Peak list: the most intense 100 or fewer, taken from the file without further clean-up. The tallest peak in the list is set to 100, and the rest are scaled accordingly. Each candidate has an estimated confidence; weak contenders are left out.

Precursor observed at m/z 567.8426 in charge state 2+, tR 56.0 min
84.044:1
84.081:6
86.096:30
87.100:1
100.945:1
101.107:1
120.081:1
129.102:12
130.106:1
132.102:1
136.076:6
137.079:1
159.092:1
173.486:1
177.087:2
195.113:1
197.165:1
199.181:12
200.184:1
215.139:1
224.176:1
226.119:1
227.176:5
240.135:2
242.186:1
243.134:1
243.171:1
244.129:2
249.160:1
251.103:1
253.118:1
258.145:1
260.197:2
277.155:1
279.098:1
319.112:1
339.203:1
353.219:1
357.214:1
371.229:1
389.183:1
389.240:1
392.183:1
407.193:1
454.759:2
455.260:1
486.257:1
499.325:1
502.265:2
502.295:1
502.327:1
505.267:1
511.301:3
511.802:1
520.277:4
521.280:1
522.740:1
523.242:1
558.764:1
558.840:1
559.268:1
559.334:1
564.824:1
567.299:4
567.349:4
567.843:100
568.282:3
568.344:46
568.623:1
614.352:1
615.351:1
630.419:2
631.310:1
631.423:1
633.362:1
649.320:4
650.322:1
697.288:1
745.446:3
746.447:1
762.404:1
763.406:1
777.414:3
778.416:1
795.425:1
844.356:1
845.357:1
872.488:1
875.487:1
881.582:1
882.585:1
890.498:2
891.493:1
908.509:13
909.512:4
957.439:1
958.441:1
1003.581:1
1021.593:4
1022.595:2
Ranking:
1. ILYDKLEKI (0.99)
Theoretical neutral mass: 1133.6696 Da
Mass error: +0.9 ppm
Matched intensity: 83%
Neutral mass: 1133.671 Da
Interpreted peaks: 132.102 [y1], 260.197 [y2], 389.240 [y3], 502.327 [y4], 630.419 [y5], 745.446 [y6], 908.509 [y7], 454.759 [y7^2], 1021.593 [y8], 511.301 [y8^2], 227.176 [b2], 505.267 [b4], 633.362 [b5], 875.487 [b7], 1003.581 [b8], 502.295 [b8^2], 242.186 [y2-H2O], 243.171 [y2-NH3], 371.229 [y3-H2O], 890.498 [y7-H2O], 199.181 [a2], 558.840 [prec-H2O^2], 559.334 [prec-NH3^2], 567.843 [prec^2], 215.139 [LE-CO internal], 240.135 [EK-H2O internal], 243.134 [LE internal], 244.129 [DK internal], 249.160 [LY-CO internal], 251.103 [YD-CO internal], 258.145 [EK internal], 277.155 [LY internal], 279.098 [YD internal], 357.214 [DKL internal], 392.183 [LYD internal], 407.193 [YDK internal], 486.257 [DKLE internal], 499.325 [KLEK internal], 520.277 [LYDK internal], 84.044 [Imm-E-H2O], 84.081 [Imm-K-NH3], 86.096 [Imm-L/I], 101.107 [Imm-K], 136.076 [Imm-Y], 87.100 [Imm-L/I 13C], 137.079 [Imm-Y 13C], 200.184 [a2 13C], 455.260 [y7^2 13C], 511.802 [y8^2 13C], 521.280 [LYDK internal 13C], 568.344 [prec^2 13C], 631.423 [y5 13C], 746.447 [y6 13C], 909.512 [y7 13C], 1022.595 [y8 13C]

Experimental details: Sampled organism(s): Homo sapiens. Conditions of this sample: run type: fraction series; strain: SK-N-MC expressing HLA-A*02:01; material: cells; health: Ewing sarcoma; treatment: interferon gamma; dose: 100 IU/mL; time: 24 h; extract: HLA class I peptides (bb7.2 immunoprecipitation); fraction: 1. No protease was added before measurement. Instrument used: Orbitrap Fusion. Fragmentation used: HCD.